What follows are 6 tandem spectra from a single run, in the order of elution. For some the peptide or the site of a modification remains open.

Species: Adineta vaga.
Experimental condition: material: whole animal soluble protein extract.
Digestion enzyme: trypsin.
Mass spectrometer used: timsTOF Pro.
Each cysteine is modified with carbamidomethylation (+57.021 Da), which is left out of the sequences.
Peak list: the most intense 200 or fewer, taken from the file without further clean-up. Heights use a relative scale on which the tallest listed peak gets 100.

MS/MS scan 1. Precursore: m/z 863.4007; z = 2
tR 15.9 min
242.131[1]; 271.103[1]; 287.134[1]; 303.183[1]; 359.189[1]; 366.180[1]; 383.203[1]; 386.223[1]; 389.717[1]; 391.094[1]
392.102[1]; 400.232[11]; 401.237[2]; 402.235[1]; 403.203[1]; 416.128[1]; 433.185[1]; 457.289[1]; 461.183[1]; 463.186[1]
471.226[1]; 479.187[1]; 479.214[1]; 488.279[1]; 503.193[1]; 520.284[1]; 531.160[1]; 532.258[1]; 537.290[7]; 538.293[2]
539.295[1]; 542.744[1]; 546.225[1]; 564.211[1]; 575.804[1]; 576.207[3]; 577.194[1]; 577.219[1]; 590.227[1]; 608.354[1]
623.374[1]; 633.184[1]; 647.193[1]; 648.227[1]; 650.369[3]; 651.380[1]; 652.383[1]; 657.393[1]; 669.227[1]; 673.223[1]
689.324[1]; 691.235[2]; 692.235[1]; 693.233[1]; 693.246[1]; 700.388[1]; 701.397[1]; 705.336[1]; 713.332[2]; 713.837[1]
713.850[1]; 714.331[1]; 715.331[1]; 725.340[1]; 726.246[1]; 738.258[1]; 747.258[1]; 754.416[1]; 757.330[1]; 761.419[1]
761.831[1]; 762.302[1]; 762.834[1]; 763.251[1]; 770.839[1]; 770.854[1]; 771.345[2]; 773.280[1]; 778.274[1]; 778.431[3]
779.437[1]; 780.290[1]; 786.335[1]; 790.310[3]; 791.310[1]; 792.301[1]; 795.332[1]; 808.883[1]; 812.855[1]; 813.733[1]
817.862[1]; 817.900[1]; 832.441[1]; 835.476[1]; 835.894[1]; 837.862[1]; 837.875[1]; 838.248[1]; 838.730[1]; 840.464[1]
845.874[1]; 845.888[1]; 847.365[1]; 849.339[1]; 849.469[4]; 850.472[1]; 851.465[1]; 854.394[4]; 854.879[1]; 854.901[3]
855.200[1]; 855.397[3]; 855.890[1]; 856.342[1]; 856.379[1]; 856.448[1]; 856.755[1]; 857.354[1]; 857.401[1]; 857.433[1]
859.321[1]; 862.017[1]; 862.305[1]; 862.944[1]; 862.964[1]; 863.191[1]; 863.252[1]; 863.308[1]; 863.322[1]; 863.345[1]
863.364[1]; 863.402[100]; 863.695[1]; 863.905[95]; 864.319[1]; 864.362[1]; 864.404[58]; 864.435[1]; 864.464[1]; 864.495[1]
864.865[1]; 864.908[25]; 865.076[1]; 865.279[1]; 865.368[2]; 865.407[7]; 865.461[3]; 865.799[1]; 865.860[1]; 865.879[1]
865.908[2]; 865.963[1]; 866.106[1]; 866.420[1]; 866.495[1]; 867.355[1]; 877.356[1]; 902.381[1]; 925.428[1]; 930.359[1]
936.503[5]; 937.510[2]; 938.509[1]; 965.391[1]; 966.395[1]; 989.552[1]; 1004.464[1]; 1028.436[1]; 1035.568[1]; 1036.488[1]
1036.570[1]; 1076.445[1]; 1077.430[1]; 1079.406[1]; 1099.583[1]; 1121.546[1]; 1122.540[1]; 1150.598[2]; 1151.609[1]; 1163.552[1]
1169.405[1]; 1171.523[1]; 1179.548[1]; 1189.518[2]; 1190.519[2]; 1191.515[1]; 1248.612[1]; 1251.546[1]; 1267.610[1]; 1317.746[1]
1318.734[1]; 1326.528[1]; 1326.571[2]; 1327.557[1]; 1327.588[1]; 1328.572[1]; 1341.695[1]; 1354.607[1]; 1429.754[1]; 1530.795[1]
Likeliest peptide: GKDCDDAS[+27.9949]AKIHPGAR (more likely than not, 75%); alternatively GKDCDDASAK[+27.9949]IHPGAR (less likely, 10%); alternatively other (less likely, 15%)
Same sequence; the site is what is uncertain.
Protein: Saposin B-type domain-containing protein (XAT740_LOCUS39255, A0A815SNV8) | Protein positions: 195-210 | Neutral mass: 1724.787 Da
Identified fragments (top candidate): 303.183 [y(3)] | 400.232 [y(4)] | 537.290 [y(5)] | 650.369 [y(6)] | 1035.568 [y(10)] | 1150.598 [y(11)] | 575.804 [y(11)++] | 713.332 [y(13)++] | 770.839 [y(14)++] | 461.183 [b(4)] | 576.207 [b(5)] | 691.235 [b(6)] | 1076.445 [b(10)] | 1189.518 [b(11)] | 1326.571 [b(12)] | 383.203 [y(4)-NH3] | 1248.612 [y(12)-NH3] | 761.831 [y(14)-H2O++] | 673.223 [b(6)-H2O] | 1171.523 [b(11)-H2O] | 433.185 [a(4)] | 854.394 [precursor-H2O++] | 854.879 [precursor-NH3++] | 863.402 [precursor++] | 391.094 [internal DCD] | 401.237 [y(4) isotope] | 538.293 [y(5) isotope] | 539.295 [y(5) 2nd isotope] | 692.235 [b(6) isotope] | 693.233 [b(6) 2nd isotope] | 713.837 [y(13)++ isotope] | 771.345 [y(14)++ isotope] | 854.901 [precursor-H2O++ isotope] | 855.397 [precursor-H2O++ 2nd isotope] | 863.905 [precursor++ isotope] | 864.404 [precursor++ 2nd isotope] | 1151.609 [y(11) isotope] | 1190.519 [b(11) isotope] | 1191.515 [b(11) 2nd isotope]

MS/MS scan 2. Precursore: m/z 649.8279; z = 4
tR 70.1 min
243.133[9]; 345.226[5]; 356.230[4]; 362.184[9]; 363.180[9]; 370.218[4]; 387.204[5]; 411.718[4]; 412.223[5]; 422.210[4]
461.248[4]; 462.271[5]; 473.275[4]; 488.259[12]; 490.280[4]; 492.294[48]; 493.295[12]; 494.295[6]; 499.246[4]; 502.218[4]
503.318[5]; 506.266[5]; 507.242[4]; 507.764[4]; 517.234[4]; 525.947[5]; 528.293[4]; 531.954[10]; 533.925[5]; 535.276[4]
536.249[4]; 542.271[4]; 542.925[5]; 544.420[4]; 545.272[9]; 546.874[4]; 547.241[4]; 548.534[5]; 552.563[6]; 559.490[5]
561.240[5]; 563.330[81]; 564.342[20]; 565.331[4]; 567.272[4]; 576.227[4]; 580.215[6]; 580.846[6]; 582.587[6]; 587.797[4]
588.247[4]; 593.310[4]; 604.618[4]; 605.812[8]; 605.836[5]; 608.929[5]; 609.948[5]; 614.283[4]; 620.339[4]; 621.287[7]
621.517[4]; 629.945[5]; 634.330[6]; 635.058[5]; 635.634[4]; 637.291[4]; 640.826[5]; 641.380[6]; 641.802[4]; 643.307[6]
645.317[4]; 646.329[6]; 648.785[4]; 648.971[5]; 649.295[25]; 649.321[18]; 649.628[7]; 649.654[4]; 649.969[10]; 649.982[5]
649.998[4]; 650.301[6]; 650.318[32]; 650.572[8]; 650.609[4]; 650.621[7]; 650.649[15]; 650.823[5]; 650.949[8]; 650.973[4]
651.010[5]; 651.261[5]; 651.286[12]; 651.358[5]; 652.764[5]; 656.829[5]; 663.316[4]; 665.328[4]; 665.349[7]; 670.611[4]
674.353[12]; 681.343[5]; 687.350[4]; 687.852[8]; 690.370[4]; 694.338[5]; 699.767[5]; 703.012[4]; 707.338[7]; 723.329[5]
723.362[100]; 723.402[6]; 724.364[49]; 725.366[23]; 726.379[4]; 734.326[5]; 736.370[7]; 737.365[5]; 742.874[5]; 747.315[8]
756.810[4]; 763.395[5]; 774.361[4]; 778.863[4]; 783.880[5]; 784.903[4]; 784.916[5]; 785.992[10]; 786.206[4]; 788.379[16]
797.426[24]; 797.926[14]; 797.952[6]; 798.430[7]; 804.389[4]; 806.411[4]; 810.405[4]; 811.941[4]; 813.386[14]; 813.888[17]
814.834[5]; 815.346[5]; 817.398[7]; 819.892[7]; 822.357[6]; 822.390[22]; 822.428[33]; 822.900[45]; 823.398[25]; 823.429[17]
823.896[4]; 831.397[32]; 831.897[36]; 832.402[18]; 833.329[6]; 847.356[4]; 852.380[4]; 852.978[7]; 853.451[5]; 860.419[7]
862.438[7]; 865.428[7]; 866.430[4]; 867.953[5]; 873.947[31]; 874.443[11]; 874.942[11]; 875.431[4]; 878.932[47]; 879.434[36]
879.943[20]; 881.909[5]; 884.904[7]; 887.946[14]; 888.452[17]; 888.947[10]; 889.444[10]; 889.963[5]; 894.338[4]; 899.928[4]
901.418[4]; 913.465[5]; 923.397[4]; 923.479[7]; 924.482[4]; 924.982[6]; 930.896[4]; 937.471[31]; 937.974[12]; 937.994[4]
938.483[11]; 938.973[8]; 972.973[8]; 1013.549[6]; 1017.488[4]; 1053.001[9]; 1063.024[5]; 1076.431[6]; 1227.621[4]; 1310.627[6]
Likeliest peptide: none found
Neutral mass: 2595.282 Da

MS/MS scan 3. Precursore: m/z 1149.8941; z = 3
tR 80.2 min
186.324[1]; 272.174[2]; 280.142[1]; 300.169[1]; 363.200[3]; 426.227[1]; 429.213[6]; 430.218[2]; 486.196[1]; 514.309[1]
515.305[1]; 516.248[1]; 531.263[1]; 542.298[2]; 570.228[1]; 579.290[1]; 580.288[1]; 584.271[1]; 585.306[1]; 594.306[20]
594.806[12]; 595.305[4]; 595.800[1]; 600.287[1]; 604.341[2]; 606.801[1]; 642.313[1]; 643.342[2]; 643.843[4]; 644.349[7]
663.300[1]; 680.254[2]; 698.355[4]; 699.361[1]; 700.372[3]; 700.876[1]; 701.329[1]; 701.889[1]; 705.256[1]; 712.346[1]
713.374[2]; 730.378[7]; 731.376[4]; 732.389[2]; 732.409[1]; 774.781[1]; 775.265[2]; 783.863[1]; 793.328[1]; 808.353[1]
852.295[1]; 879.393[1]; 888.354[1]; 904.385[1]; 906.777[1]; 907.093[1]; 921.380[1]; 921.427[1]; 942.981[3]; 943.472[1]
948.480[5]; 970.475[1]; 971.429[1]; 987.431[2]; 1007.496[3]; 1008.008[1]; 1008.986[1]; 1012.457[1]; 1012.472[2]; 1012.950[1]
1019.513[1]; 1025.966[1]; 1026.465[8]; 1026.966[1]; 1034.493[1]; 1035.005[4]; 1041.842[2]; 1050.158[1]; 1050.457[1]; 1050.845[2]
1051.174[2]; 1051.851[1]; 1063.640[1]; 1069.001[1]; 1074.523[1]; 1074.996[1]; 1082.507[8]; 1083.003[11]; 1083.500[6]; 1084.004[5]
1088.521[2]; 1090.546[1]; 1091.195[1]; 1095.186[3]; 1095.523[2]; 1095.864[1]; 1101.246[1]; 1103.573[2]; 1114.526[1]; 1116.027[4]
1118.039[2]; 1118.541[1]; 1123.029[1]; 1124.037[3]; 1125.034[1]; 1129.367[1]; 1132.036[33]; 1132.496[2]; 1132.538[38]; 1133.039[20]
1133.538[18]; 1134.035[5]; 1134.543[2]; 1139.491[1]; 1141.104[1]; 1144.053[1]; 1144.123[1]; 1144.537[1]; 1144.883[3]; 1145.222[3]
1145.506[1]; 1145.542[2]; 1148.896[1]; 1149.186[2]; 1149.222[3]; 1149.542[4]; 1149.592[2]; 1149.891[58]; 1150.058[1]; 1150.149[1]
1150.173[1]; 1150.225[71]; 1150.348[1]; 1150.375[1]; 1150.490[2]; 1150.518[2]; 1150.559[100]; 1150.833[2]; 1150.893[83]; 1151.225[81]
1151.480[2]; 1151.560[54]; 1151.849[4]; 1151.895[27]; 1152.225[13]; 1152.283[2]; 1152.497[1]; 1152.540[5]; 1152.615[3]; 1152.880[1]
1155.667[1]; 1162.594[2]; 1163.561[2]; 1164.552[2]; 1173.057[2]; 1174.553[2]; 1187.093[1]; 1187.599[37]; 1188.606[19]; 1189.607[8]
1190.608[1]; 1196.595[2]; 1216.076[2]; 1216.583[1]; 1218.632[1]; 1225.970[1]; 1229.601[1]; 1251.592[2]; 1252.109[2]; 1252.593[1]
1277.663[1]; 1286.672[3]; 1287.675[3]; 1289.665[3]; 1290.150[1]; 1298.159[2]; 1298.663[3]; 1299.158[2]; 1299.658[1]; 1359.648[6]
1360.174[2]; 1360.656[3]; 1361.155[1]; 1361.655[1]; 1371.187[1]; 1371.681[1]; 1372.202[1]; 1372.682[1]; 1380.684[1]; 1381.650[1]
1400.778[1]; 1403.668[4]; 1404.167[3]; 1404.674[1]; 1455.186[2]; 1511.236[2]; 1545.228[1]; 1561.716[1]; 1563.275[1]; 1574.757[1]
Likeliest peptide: WIEITSPYINYPSPSALNMN[-17.0265]IHTPPHGTASR (less likely, 25%); alternatively WIEITSPYINYPSPSALN[-17.0265]MNIHTPPHGTASR (less likely, 5%); alternatively other (more likely than not, 70%)
Same sequence; the site is what is uncertain.
Neutral mass: 3446.660 Da
Identified fragments (top candidate): 701.329 [y(13)++] | 1034.493 [y(20)++] | 1116.027 [y(21)++] | 1173.057 [y(22)++] | 1229.601 [y(23)++] | 1359.648 [y(25)++] | 1574.757 [y(29)++] | 300.169 [b(2)] | 429.213 [b(3)] | 542.298 [b(4)] | 643.342 [b(5)] | 730.378 [b(6)] | 1103.573 [b(9)] | 1380.684 [b(11)] | 272.174 [a(2)] | 1149.891 [precursor+++] | 430.218 [b(3) isotope] | 731.376 [b(6) isotope]

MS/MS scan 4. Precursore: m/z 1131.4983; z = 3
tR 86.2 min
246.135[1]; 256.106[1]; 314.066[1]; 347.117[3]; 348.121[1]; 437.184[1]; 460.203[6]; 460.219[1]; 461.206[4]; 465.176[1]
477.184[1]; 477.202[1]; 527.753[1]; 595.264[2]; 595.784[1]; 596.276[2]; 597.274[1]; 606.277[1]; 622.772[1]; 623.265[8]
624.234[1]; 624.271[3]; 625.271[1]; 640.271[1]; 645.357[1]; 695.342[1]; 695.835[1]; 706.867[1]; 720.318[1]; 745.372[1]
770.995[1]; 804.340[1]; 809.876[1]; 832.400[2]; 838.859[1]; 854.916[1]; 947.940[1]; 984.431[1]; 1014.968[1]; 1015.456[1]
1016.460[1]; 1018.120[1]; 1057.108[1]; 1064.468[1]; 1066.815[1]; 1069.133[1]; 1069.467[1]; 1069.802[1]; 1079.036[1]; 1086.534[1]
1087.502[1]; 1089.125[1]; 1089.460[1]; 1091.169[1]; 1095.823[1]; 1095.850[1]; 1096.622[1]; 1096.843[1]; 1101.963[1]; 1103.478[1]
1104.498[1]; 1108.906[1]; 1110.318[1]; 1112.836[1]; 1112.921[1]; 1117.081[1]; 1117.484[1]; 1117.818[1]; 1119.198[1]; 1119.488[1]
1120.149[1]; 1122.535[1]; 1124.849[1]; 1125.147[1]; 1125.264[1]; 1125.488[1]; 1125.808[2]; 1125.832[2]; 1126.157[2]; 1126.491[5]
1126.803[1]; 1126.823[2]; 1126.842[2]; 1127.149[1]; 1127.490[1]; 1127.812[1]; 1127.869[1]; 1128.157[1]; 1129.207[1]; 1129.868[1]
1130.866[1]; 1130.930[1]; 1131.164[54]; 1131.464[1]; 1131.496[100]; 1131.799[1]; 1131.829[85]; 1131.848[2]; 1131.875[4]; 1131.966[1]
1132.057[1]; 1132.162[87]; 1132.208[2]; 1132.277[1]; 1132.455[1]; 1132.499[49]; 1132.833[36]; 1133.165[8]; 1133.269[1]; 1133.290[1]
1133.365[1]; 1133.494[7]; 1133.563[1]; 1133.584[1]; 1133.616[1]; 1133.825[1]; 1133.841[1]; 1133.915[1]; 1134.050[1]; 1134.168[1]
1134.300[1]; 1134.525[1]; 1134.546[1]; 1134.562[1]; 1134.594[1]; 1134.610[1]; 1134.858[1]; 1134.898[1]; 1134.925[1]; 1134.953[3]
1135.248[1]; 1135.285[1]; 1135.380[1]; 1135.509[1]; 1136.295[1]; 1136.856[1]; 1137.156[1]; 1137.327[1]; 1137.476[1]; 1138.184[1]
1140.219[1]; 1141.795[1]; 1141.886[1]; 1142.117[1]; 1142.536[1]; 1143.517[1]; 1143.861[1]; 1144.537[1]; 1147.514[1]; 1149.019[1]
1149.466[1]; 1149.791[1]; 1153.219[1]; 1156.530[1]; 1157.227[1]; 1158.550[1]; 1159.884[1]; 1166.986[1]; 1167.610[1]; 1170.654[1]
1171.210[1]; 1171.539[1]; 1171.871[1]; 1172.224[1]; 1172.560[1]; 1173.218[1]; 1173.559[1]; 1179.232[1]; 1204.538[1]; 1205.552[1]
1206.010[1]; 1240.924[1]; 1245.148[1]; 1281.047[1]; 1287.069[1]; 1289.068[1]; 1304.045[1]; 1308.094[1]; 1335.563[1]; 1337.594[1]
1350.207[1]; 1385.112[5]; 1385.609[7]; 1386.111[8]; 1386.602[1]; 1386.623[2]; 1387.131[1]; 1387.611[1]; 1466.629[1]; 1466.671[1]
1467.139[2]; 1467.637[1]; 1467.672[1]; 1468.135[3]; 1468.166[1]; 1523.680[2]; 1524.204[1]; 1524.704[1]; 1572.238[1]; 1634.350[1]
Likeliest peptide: WCIYPTYDYTHCLNDSIEN[+0.9840]ISHSLCTK isolated at M+1 (about even, 55%); alternatively WCIYPTYDYTHCLN[+0.9840]DSIENISHSLCTK isolated at M+1 (less likely, 20%); alternatively other (less likely, 25%)
Neutral mass: 3391.473 Da (M+1 peak)
Identified fragments (top candidate): 745.372 [y(6)] | 832.400 [y(7)] | 695.342 [y(12)++] | 809.876 [y(14)++] | 1014.968 [y(17)++] | 1204.538 [y(20)++] | 1385.112 [y(23)++] | 1466.629 [y(24)++] | 1069.133 [y(26)+++] | 347.117 [b(2)] | 460.203 [b(3)] | 623.265 [b(4)] | 720.318 [b(5)] | 984.431 [b(7)] | 1101.963 [b(17)++] | 1125.147 [precursor-H2O+++] | 1131.164 [precursor+++] | 437.184 [internal CIY] | 477.202 [internal PTYD] | 348.121 [b(2) isotope] | 461.206 [b(3) isotope] | 624.271 [b(4) isotope] | 625.271 [b(4) 2nd isotope] | 1069.467 [y(26)+++ isotope] | 1069.802 [y(26)+++ 2nd isotope] | 1125.488 [precursor-H2O+++ isotope] | 1125.832 [precursor-H2O+++ 2nd isotope] | 1126.157 [precursor-H2O+++ 3rd isotope] | 1131.496 [precursor+++ isotope] | 1131.829 [precursor+++ 2nd isotope] | 1385.609 [y(23)++ isotope] | 1386.111 [y(23)++ 2nd isotope] | 1386.602 [y(23)++ 3rd isotope] | 1386.623 [y(23)++ 3rd isotope] | 1467.139 [y(24)++ isotope] | 1467.637 [y(24)++ 2nd isotope] | 1468.135 [y(24)++ 3rd isotope]

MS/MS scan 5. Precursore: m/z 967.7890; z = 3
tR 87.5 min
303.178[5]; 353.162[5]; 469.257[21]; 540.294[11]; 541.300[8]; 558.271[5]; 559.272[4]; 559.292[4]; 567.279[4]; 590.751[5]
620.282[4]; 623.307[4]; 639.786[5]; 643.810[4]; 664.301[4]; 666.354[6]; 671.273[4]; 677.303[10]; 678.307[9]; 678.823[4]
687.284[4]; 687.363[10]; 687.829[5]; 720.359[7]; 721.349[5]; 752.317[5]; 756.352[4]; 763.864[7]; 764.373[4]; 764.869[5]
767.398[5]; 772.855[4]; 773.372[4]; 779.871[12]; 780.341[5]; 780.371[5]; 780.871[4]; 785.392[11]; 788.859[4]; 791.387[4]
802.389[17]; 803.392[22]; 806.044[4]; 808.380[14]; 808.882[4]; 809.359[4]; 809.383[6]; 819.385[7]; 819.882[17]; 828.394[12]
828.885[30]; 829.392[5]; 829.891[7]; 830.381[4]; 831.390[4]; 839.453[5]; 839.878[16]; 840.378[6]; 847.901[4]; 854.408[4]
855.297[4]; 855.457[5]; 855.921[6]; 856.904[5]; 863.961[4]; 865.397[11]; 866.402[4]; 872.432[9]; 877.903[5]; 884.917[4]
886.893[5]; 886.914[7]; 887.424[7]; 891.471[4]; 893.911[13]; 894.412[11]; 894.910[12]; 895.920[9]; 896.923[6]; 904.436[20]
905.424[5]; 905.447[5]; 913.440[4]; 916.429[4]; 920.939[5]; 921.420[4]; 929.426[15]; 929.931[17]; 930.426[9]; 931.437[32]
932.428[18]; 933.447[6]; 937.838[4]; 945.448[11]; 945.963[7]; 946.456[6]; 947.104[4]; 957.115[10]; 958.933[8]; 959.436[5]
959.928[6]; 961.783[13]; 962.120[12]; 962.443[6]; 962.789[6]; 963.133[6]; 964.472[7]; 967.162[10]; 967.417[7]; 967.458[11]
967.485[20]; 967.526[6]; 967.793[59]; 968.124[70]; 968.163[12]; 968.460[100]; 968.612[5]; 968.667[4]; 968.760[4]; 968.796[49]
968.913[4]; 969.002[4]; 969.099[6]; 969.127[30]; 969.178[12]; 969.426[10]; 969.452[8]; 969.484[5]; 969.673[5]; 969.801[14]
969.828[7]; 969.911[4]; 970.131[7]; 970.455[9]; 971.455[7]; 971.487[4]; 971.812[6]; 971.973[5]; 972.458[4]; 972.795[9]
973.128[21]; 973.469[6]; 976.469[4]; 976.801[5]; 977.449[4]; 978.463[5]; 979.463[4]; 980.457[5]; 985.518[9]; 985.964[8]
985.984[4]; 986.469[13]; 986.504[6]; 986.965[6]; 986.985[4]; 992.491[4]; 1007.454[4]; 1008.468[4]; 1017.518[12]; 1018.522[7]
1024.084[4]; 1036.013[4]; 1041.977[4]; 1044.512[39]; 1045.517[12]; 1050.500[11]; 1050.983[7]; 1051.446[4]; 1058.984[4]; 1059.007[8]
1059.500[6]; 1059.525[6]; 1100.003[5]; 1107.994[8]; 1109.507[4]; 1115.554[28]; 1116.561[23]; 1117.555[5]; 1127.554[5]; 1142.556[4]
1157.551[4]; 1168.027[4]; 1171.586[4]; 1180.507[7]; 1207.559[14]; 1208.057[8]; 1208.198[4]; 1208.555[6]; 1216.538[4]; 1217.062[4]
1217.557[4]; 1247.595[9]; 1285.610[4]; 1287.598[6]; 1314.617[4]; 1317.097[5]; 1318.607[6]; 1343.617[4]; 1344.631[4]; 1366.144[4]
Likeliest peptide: no peptide assigned
Neutral mass: 2900.345 Da

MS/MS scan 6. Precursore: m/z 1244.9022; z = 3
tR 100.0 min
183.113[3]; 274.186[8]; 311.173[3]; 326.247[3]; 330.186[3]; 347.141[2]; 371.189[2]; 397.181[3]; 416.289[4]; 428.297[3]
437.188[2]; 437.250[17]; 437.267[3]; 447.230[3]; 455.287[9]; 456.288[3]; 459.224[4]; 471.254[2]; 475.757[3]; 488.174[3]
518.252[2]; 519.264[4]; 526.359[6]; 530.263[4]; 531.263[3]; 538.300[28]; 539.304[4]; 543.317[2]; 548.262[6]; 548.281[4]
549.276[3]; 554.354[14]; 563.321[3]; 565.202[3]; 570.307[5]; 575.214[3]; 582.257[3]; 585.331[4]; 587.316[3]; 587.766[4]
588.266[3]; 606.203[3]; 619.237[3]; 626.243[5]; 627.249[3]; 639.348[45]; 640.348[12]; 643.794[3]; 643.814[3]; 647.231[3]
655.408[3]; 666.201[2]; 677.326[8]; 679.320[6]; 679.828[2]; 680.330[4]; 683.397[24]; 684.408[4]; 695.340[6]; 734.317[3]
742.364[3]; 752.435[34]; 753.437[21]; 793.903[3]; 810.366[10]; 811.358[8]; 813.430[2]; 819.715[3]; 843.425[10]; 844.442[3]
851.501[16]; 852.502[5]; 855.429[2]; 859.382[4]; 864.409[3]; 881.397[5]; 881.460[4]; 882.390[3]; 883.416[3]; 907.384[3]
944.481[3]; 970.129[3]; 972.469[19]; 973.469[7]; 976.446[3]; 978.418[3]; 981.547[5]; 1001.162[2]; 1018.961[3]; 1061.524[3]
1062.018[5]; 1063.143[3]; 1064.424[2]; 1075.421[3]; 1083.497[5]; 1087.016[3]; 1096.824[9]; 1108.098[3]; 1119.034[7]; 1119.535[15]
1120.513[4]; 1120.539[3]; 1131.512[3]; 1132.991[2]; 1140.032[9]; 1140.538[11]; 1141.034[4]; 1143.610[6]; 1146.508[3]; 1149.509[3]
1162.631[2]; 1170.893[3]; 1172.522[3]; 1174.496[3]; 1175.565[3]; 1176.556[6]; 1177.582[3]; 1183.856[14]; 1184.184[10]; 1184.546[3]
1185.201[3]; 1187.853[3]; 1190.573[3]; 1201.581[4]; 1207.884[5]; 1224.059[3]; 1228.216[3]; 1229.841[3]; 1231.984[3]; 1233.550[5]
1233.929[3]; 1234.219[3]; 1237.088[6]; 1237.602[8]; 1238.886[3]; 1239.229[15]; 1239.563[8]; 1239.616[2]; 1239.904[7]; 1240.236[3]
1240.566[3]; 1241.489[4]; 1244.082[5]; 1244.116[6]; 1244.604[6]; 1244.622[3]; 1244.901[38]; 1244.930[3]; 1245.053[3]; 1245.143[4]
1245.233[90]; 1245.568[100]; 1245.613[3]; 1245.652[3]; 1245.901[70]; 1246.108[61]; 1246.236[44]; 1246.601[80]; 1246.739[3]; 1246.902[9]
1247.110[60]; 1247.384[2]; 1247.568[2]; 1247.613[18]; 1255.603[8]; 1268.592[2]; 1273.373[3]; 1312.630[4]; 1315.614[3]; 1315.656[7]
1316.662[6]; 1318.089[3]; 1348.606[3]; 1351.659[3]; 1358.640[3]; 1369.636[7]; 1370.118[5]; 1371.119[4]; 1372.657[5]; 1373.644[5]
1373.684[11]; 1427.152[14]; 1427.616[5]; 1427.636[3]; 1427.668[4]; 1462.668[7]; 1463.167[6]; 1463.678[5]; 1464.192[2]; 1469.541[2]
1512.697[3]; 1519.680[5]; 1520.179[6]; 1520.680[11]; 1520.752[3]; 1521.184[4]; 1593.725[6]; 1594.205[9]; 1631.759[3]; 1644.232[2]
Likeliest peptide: unassigned
Neutral mass: 3731.685 Da